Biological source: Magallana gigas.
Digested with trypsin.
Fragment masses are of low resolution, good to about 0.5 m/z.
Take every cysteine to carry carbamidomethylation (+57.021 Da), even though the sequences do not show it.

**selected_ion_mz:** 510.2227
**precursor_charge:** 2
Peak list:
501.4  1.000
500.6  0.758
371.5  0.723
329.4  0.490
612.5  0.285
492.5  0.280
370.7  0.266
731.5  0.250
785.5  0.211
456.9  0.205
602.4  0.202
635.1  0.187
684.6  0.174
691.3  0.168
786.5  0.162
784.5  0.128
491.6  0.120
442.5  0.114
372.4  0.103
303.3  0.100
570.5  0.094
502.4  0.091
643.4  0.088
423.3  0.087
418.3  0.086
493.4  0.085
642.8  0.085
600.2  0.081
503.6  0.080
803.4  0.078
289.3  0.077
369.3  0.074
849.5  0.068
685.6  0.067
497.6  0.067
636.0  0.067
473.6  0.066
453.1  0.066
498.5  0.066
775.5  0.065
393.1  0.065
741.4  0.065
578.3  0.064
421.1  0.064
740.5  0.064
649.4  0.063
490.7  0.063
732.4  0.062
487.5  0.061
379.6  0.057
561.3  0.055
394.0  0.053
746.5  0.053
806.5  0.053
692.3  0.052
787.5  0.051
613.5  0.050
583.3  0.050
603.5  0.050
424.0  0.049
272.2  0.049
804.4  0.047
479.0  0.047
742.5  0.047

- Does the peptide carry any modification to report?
  Nope.

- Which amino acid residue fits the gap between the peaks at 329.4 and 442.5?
  The interval measures 113.1 and matches leucine or isoleucine (L/I), residue mass 113.1.

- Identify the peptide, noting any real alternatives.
  CQECIPGR
Assignment confidence: 0.95

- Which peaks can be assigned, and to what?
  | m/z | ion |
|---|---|
| 272.2 | b2-NH3 |
| 289.3 | b2 |
| 329.4 | y3 |
| 418.3 | b3 |
| 442.5 | y4 |
| 501.4 | p-H2O^2 |
| 561.3 | b4-NH3 |
| 578.3 | b4 |
| 602.4 | y5 |
| 603.5 | y5+i |
| 691.3 | b5 |
| 692.3 | b5+i |
| 731.5 | y6 |
| 732.4 | y6+i |

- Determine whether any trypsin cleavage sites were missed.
  Missed cleavages: none.